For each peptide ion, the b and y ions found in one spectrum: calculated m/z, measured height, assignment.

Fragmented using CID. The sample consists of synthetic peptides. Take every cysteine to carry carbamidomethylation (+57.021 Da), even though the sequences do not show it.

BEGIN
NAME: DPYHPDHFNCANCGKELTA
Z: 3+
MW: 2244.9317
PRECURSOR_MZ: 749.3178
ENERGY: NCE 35
mz,Intensity,Ion
304.187,2,y3
376.150,7,b3
431.678,4,b7++
433.229,2,y4
446.713,4,y8++
482.232,2,y9++
505.212,13,b8++
513.209,29,b4
561.324,7,y5
562.247,22,y10++
610.262,13,b5
618.346,25,y6
619.269,11,y11++
642.249,51,b10++
677.767,47,b11++
692.803,24,y12++
725.289,22,b6
734.789,40,b12++
761.332,11,y13++
778.376,18,y7
814.804,38,b13++
818.846,2,y14++
843.315,20,b14++
862.348,16,b7
867.372,93,y15++
892.419,29,y8
907.362,18,b15++
935.902,53,y16++
963.456,29,y9
971.883,35,b16++
1009.416,9,b8
1017.433,9,y17++
1028.425,100,b17++
1078.949,11,b18++
1123.487,13,y10
1237.530,5,y11
1354.527,2,b11
END

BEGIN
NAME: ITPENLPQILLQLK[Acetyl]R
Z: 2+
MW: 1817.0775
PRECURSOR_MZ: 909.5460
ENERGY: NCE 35
mz,Intensity,Ion
345.224,1,y2
458.309,3,y3
555.277,1,b5
586.367,6,y4
668.361,7,b6
699.451,6,y5
802.480,100,y13++
812.535,6,y6
853.004,5,y14++
893.473,1,b8
925.619,2,y7
1006.557,3,b9
1119.641,3,b10
1150.731,41,y9
1232.725,3,b11
1263.815,3,y10
1360.783,2,b12
1377.858,3,y11
1473.868,1,b13
1603.953,1,y13
1643.973,2,b14
END

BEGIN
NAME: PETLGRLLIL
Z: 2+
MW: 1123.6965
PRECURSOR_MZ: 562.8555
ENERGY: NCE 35
mz,Intensity,Ion
227.103,17,b2
245.186,14,y2
328.150,12,b3
384.224,9,b7++
441.234,74,b4
471.354,1,y4
497.308,100,b9++
627.455,1,y5
654.357,9,b6
684.477,20,y6
767.441,14,b7
797.561,9,y7
880.525,51,b8
898.608,33,y8
993.609,9,b9
1027.651,3,y9
END

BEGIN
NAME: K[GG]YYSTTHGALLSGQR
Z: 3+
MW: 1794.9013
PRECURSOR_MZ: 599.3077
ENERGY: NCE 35
mz,Intensity,Ion
175.119,1,y1
303.178,2,y2
328.656,1,b4++
360.199,14,y3
372.722,2,y7++
379.179,3,b5++
406.208,23,b2
429.703,2,b6++
447.231,42,y4
469.762,37,y9++
498.233,10,b7++
520.286,10,y10++
526.743,20,b8++
560.315,45,y5
562.262,53,b9++
569.272,18,b3
570.810,6,y11++
614.326,27,y12++
618.804,35,b10++
656.304,4,b4
673.399,31,y6
675.346,18,b11++
695.857,100,y13++
718.862,9,b12++
744.436,15,y7
747.373,4,b13++
757.352,3,b5
777.389,35,y14++
801.458,48,y8
811.402,3,b14++
858.399,8,b6
938.517,4,y9
995.458,2,b7
1052.480,1,b8
1123.517,1,b9
END

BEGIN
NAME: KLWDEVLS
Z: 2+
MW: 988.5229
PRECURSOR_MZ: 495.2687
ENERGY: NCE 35
mz,Intensity,Ion
219.134,16,y2
242.186,4,b2
318.202,4,y3
386.205,6,b6++
428.266,7,b3
442.747,100,b7++
447.245,2,y4
543.293,4,b4
562.272,7,y5
672.335,9,b5
748.351,5,y6
771.404,67,b6
884.488,100,b7
END

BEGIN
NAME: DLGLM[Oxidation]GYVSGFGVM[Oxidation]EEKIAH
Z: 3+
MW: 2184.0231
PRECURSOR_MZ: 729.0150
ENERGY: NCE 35
mz,Intensity,Ion
229.118,3,b2
286.140,8,b3
399.224,4,b4
437.210,1,y7++
468.293,2,y4
486.745,2,y8++
515.255,2,y9++
546.259,8,b5
588.790,3,y10++
597.336,3,y5
603.281,3,b6
617.300,7,y11++
660.816,16,y12++
710.350,42,y13++
766.344,4,b7
791.882,5,y14++
820.393,77,y15++
865.412,4,b8
873.413,3,y7
893.911,100,y16++
923.424,2,b17++
950.453,14,y17++
952.444,3,b9
972.482,2,y8
978.963,94,y18++
979.966,22,b18++
1009.466,2,b10
1015.484,6,b19++
1029.503,1,y9
1035.505,1,y19++
END

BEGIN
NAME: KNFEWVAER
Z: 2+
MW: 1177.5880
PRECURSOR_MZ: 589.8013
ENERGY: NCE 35
mz,Intensity,Ion
175.119,10,y1
243.145,3,b2
260.132,1,b4++
304.162,7,y2
330.677,2,y5++
353.171,1,b5++
375.199,31,y3
390.214,24,b3
402.706,2,b6++
438.224,2,b7++
474.267,28,y4
502.745,6,b8++
519.256,36,b4
525.754,6,y8++
660.346,52,y5
705.336,18,b5
789.389,65,y6
804.404,19,b6
875.441,7,b7
936.457,12,y7
1004.484,12,b8
1050.500,100,y8
END